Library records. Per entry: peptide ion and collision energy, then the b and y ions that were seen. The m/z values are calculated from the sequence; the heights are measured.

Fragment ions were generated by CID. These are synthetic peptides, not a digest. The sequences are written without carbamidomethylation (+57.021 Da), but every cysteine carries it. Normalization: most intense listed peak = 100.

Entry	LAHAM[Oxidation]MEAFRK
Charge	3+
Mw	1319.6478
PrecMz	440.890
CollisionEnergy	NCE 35
m/z;I(rel);Annotation
568.771;100;y9^2
500.241;40;y8^2
604.289;29;y10^2
521.319;19;y4
261.163;17;y4^2
322.187;12;b3
450.282;11;y3
391.205;9;y6^2
464.723;9;y7^2
587.778;7;b10^2
185.128;6;b2
650.362;6;y5
400.675;6;b7^2
800.343;4;b7
540.260;4;b5
393.224;4;b4
303.214;3;y2
671.300;3;b6
336.154;2;b6^2
325.685;1;y5^2
781.403;1;y6
147.113;1;y1
225.645;1;y3^2
871.380;1;b8
270.634;1;b5^2
928.438;1;y7
999.475;1;y8
436.194;1;b8^2
509.728;1;b9^2
197.116;1;b4^2
1018.448;1;b9
152.111;1;y2^2

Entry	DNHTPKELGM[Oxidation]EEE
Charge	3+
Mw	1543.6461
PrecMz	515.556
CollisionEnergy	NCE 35
m/z;I(rel);Annotation
699.304;100;b12^2
634.782;32;b11^2
570.261;11;b10^2
468.184;6;b4
468.233;6;b8^2
277.103;2;y2
148.060;2;y1
406.146;2;y3
610.202;1;y5
347.169;1;b6^2
496.743;1;b9^2
411.691;1;b7^2
539.242;1;y9^2
658.295;1;y11^2
553.181;1;y4
230.077;1;b2
367.136;1;b3
723.287;1;y6
693.331;1;b6
852.329;1;y7
565.237;1;b5
490.716;1;y8^2
589.766;1;y10^2
935.458;1;b8
822.374;1;b7
715.317;1;y12^2
992.480;1;b9
283.122;1;b5^2
980.424;1;y8

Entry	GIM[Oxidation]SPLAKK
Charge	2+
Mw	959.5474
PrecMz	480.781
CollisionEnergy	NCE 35
m/z;I(rel);Annotation
395.728;100;y7^2
643.414;62;y6
790.449;55;y7
556.382;33;y5
318.148;14;b3
171.113;12;b2
346.245;11;y3
686.354;9;b7
452.270;8;y8^2
275.208;7;y2
147.113;5;y1
814.449;5;b8
459.329;4;y4
405.180;4;b4
615.317;3;b6
278.694;2;y5^2
322.211;1;y6^2
502.233;1;b5
407.728;1;b8^2
230.168;1;y4^2
903.533;1;y8

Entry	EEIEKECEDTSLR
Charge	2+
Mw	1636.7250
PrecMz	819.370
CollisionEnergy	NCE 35
m/z;I(rel);Annotation
1009.425;100;y8
880.383;74;y7
690.327;73;y11^2
476.283;59;y4
1137.521;45;y9
569.264;33;y9^2
1162.457;32;b9
633.785;24;y10^2
591.310;24;y5
1266.563;22;y10
720.352;14;y6
754.849;14;y12^2
758.357;13;b6
1047.430;9;b8
501.219;7;b4
259.092;6;b2
375.235;6;y3
1379.647;5;y11
918.387;4;b7
629.314;4;b5
372.177;4;b3
1263.505;3;b10
288.203;2;y2
1463.621;2;b12
675.772;1;b11^2
524.219;1;b8^2
732.314;1;b12^2
632.256;1;b10^2
1350.537;1;b11
505.216;1;y8^2

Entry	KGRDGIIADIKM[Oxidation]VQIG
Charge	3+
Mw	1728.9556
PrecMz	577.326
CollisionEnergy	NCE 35
m/z;I(rel);Annotation
552.310;100;y10^2
771.427;98;b14^2
520.298;27;b10^2
707.398;18;b13^2
514.273;16;b5
463.756;14;b9^2
370.724;9;b7^2
406.243;6;b8^2
189.123;6;y2
801.438;6;y15^2
691.381;5;y6
457.252;4;b4
563.286;4;y5
804.465;3;y7
919.492;3;y8
740.441;3;b7
990.529;3;y9
627.357;3;b6
926.505;2;b9
1039.589;2;b10
584.346;2;b11^2
317.182;2;y3
811.478;2;b8
416.250;2;y4
460.250;2;y8^2
314.182;1;b6^2
229.130;1;b4^2
637.363;1;y12^2
342.225;1;b3
186.124;1;b2
346.194;1;y6^2
1103.613;1;y10
1273.718;1;y12
1413.788;1;b13

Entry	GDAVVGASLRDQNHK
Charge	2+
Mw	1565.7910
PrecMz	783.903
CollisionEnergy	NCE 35
m/z;I(rel);Annotation
697.879;100;y13^2
710.850;33;b14^2
755.392;31;y14^2
1041.532;29;b11
1125.576;23;y10
612.826;13;y11^2
997.517;13;y8
1283.634;13;b13
526.273;13;y4
563.292;12;y10^2
1420.693;11;b14
641.300;10;y5
926.505;10;b10
642.321;10;b13^2
662.360;9;y12^2
1224.644;8;y11
1068.554;8;y9
343.161;8;b4
442.230;7;b5
585.299;6;b12^2
910.485;6;y7
770.404;6;b9
797.401;5;y6
657.320;5;b8
398.215;5;y3
1169.591;4;b12
244.093;4;b3
284.172;4;y2
521.270;4;b11^2
570.288;4;b7
499.251;3;b6
499.262;3;y8^2
1323.713;1;y12

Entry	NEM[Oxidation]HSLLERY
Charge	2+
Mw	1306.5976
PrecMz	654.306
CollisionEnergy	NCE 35
m/z;I(rel);Annotation
563.769;100;b9^2
532.763;49;y8^2
917.484;43;y7
780.425;33;y6
580.309;32;y4
528.187;26;b4
467.225;25;y3
693.393;22;y5
338.182;21;y2
597.285;19;y9^2
1126.531;16;b9
615.219;15;b5
841.387;12;b7
244.093;10;b2
485.719;9;b8^2
459.246;9;y7^2
1064.519;7;y8
391.128;6;b3
970.430;5;b8
728.303;5;b6
308.113;3;b5^2
390.716;3;y6^2
347.200;2;y5^2
421.197;2;b7^2

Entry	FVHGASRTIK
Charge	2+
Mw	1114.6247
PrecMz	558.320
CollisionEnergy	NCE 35
m/z;I(rel);Annotation
435.251;100;y8^2
732.436;28;y7
485.267;23;b9^2
384.203;15;b3
969.526;9;b9
604.378;7;y5
869.495;7;y8
484.785;7;y9^2
675.415;6;y6
512.262;6;b5
428.725;5;b8^2
517.346;4;y4
856.442;3;b8
441.224;3;b4
599.294;2;b6
755.395;2;b7
366.722;2;y7^2
247.144;1;b2
361.245;1;y3
968.564;1;y9
260.197;1;y2
378.201;1;b7^2
338.211;1;y6^2
300.150;1;b6^2

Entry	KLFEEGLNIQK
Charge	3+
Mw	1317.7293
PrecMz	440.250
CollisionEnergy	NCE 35
m/z;I(rel);Annotation
502.298;100;y4
586.819;68;b10^2
704.361;44;b6
409.226;37;b7^2
522.790;29;b9^2
388.255;25;y3
466.248;23;b8^2
147.113;20;y1
518.297;20;b4
336.706;19;y6^2
672.404;19;y6
647.340;18;b5
324.174;15;b5^2
352.684;15;b6^2
251.653;15;y4^2
389.255;14;b3
242.186;12;b2
308.195;11;y5^2
615.382;10;y5
275.171;10;y2
401.227;9;y7^2
817.445;7;b7
931.488;7;b8
539.282;6;y9^2
595.824;4;y10^2
259.652;2;b4^2
1044.572;2;b9
465.748;2;y8^2
194.631;2;y3^2
195.131;2;b3^2
801.446;1;y7
138.089;1;y2^2
930.489;1;y8

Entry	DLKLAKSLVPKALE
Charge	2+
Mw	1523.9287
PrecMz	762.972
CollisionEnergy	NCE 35
m/z;I(rel);Annotation
968.614;100;b9
557.329;81;y5
689.445;75;b13^2
632.903;35;b12^2
856.514;19;y8
705.458;19;y13^2
648.916;17;y12^2
656.398;17;y6
1055.646;16;y10
541.334;16;b5
984.609;14;y9
470.297;13;b4
869.545;12;b8
1168.730;12;y11
669.429;11;b6
597.384;10;b11^2
1193.762;6;b11
332.182;5;y3
460.277;3;y4
769.482;3;y7
1264.799;3;b12
357.213;3;b3
584.869;2;y11^2
1065.667;2;b10
528.327;2;y10^2
261.145;1;y2
533.337;1;b10^2
484.811;1;b9^2
1377.883;1;b13
492.808;1;y9^2
435.276;1;b8^2
1296.825;1;y12
385.245;1;y7^2
756.461;1;b7
229.118;1;b2

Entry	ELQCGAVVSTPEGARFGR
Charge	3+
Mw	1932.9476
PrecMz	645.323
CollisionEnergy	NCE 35
m/z;I(rel);Annotation
782.388;100;y15^2
588.810;78;y11^2
638.344;62;y12^2
539.275;52;y10^2
702.373;43;y14^2
495.759;29;y9^2
846.418;27;y16^2
673.862;19;y13^2
445.236;18;y8^2
371.193;4;b3
758.350;3;b7
857.419;2;b8
531.223;2;b4
659.282;2;b6
243.134;1;b2
663.369;1;y6
944.451;1;b9
332.188;1;y6^2
268.159;1;y4^2
396.709;1;y7^2
1045.498;1;b10
902.960;1;y17^2
792.411;1;y7
379.209;1;y3
190.108;1;y3^2
535.310;1;y4
1271.594;1;b12
232.140;1;y2